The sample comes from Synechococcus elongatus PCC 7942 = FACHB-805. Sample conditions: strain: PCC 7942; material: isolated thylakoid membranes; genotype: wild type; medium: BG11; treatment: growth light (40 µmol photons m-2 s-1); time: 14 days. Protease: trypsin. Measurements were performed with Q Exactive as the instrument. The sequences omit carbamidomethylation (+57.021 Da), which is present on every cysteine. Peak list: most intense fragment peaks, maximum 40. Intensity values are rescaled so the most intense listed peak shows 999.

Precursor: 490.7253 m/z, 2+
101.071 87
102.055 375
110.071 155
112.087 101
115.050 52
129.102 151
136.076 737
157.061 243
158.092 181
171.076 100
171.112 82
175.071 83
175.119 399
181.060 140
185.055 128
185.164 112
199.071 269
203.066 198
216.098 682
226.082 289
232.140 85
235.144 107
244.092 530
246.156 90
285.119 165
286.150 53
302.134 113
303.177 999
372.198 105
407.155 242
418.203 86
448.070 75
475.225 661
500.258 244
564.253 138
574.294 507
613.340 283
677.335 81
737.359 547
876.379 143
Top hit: NEYVGDAGR, 99%
Mods: none
Mass error: +0.1 ppm
Explained intensity: 66%
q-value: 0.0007
Cleavage: one end was not made by the enzyme
Residues whose order the peaks leave open: N1-E2
Peak annotations: 175.119 (y1), 232.140 (y2), 303.177 (y3), 418.203 (y4), 475.225 (y5), 574.294 (y6), 737.359 (y7), 244.092 (b2), 407.155 (b3), 158.092 (y1-17), 286.150 (y3-17), 226.082 (b2-18), 216.098 (a2), 102.055 (Imm-E), 112.087 (Imm-R-17), 136.076 (Imm-Y)